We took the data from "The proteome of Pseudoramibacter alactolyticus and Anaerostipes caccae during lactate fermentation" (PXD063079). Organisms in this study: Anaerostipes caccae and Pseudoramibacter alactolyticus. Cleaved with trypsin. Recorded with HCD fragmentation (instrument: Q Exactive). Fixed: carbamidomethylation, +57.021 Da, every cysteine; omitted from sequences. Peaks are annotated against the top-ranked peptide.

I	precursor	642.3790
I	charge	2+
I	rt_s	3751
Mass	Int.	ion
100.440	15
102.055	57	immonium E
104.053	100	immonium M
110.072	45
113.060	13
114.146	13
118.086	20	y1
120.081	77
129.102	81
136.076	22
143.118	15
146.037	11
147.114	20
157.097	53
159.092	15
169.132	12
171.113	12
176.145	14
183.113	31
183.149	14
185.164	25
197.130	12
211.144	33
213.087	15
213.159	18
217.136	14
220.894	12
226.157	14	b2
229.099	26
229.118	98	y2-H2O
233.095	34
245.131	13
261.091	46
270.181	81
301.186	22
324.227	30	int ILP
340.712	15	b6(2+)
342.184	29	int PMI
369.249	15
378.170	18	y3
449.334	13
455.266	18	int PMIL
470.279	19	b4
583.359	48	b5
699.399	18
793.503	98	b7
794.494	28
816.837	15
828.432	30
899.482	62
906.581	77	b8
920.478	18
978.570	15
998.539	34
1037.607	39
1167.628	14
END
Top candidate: KPMILPILMEV
Confidence: 0.99
Modified residues: none
Elemental formula: C60H106N12O14S2
Precursor error: +3.2 ppm
Matched intensity: 37%
Protein match: Ribonuclease J (rnj, E6MG81)
Location: 589-599
Order not shown by the fragments: K1-P2, M3-I4, M9-E10